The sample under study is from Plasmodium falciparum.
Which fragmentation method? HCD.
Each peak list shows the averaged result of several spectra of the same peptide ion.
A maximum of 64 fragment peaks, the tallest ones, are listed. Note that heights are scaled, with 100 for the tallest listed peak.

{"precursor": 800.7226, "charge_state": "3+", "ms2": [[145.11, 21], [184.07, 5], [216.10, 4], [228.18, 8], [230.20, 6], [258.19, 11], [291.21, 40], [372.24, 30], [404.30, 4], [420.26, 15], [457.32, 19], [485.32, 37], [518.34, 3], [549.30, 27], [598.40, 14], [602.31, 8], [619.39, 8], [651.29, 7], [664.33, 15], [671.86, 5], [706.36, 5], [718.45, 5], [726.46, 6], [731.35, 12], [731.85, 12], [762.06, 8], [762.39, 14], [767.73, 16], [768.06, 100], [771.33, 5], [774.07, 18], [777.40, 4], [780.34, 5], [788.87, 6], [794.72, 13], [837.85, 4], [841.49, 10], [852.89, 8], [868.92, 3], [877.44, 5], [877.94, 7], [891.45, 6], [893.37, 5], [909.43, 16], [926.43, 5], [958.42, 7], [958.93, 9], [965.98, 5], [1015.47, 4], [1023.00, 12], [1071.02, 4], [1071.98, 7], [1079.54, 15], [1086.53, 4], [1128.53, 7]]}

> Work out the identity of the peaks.
291.21 (y1); 420.26 (y2); 549.30 (y3); 664.33 (y4); 777.40 (y5); 891.45 (y6); 651.29 (y9++); 780.34 (y11++); 837.85 (y12++); 958.42 (y14++); 1071.98 (y16++); 258.19 (b1); 372.24 (b2); 485.32 (b3); 598.40 (b4); 726.46 (b5); 841.49 (b6); 671.86 (b10++); 868.92 (b13++); 926.43 (b14++); 602.31 (y9-H3PO4++); 731.35 (y11-H3PO4++); 771.33 (y11-H2O++); 788.87 (y12-H3PO4++); 852.89 (y13-H3PO4++); 893.37 (y13-NH3++); 909.43 (y14-H3PO4++); 965.98 (y15-H3PO4++); 1023.00 (y16-H3PO4++); 706.36 (b11-H3PO4++); 877.44 (b14-H3PO4++); 230.20 (a1); 457.32 (a3); 768.06 (precursor-H3PO4+++); 794.72 (precursor-H2O+++); 145.11 (whole tag); 731.85 (y11-H3PO4++ isotope); 877.94 (b14-H3PO4++ isotope); 958.93 (y14++ isotope)

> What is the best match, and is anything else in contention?
1) [+144.1021]-LNILQDEESRS[+79.9663]NIDEEK[+144.1021] (good, 85%)
2) [+144.1021]-LNILQDEES[+79.9663]RSNIDEEK[+144.1021] (speculative, 15%)

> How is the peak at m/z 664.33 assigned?
The identity of the m/z 664.33 peak is y4: the last 4 residues (DEEK), charge 1+.